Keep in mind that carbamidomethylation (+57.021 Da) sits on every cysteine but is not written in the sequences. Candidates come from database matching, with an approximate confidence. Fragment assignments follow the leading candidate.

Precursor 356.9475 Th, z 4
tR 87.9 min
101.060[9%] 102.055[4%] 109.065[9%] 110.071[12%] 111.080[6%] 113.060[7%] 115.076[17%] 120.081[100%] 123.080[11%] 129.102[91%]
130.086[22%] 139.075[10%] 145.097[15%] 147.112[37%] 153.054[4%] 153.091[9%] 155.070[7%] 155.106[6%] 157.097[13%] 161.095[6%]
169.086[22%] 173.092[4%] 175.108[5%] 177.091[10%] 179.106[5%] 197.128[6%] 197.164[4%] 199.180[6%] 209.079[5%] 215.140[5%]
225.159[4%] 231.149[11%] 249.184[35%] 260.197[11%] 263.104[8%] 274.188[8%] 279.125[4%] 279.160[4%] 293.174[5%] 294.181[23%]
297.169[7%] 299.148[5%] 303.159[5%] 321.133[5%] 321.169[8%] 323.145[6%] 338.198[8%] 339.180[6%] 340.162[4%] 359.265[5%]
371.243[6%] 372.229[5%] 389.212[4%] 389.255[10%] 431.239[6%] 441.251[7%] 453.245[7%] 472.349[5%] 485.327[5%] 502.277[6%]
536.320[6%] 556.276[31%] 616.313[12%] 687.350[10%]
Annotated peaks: 147.11 is y1, 294.18 is y2, 431.24 is y3, 502.28 is y4, 616.31 is y5, 687.35 is y6, 389.26 is b3, 536.32 is b4, 129.10 is y1-H2O, 130.09 is y1-NH3, 225.16 is b2-NH3, 371.24 is b3-H2O, 372.23 is b3-NH3, 453.25 is b8-H2O 2+, 323.15 is NAH internal, 110.07 is imm H, 120.08 is imm F
Best hit: KLFFTTANAHFK [99%]
Chemical formula: C69H101N17O16; Mass error: -0.2 ppm; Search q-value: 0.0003; From protein: DmX-like protein 2 (Dmxl2, Q8BPN8); Location: 1882-1893; Species: Mus musculus; Precursor neutral mass: 1423.761 Da; Stretches of unproven order: K1-F3

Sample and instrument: organism=Mus musculus. Whole brain lysate pretreated with GDP or GTPγS; anti-Gαo or control IgG crosslinked-bead IP; short SDS-PAGE gel plug, in-gel trypsin digestion; nanoACQUITY UPLC C18, Q Exactive Plus DDA HCD. Experimental condition: material: whole brain lysate immunoprecipitate; treatment: anti-Gαo IP, GDP; dose: 100 µM nucleotide; extract: gel plug in-gel tryptic digest. The proteins were cleaved with trypsin. Measured on Q Exactive Plus.